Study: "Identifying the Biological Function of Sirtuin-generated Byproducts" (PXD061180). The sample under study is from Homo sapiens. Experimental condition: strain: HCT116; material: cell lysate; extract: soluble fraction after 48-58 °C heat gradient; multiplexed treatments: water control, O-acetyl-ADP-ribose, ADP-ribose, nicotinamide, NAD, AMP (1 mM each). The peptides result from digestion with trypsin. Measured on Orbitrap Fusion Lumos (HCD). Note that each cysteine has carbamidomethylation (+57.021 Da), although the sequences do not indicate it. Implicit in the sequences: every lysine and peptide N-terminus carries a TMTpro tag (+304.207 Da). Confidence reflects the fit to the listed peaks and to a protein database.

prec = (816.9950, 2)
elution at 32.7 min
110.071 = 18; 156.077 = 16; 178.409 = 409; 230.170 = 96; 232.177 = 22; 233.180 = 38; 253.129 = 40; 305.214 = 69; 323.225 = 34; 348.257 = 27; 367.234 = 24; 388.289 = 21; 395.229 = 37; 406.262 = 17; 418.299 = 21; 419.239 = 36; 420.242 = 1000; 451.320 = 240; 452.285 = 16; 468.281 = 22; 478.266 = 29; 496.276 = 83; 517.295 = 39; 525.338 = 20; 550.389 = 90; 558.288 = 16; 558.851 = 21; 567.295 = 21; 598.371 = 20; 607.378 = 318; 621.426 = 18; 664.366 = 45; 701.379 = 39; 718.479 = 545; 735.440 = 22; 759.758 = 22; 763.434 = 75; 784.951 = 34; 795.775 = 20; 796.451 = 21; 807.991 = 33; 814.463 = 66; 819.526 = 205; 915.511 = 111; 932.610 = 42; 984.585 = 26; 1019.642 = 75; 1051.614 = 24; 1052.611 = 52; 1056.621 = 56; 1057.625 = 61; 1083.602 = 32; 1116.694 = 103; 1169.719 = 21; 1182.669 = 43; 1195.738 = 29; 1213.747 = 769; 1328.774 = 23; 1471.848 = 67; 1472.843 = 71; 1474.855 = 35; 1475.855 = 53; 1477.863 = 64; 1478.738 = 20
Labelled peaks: 451.320 [y1 +K], 550.389 [y2 +V], 621.426 [y3 +A], 718.479 [y4 +P], 819.526 [y5 +T], 932.610 [y6 +I], 1019.642 [y7 +S], 1116.694 [y8 +P], 558.851 [y8^2], 1213.747 [y9 +P], 607.378 [y9^2], 420.242 [b1 +D], 517.295 [b2 +P], 701.379 [b4 +PS], 814.463 [b5 +I], 915.511 [b6 +T], 1083.602 [b8 +PA], 1182.669 [b9 +V], 1195.738 [y9-18], 598.371 [y9-18^2], 796.451 [b5-18], 807.991 [precursor-18^2], 395.229 [int PPSI], 496.276 [int PPSIT], 305.214 [cleaved tag]
Ranking: {"DPPSITPAVK": "99%"}
Theoretical neutral mass: 1631.9744 Da | Precursor mass error: +0.7 ppm | Explained intensity: 70% | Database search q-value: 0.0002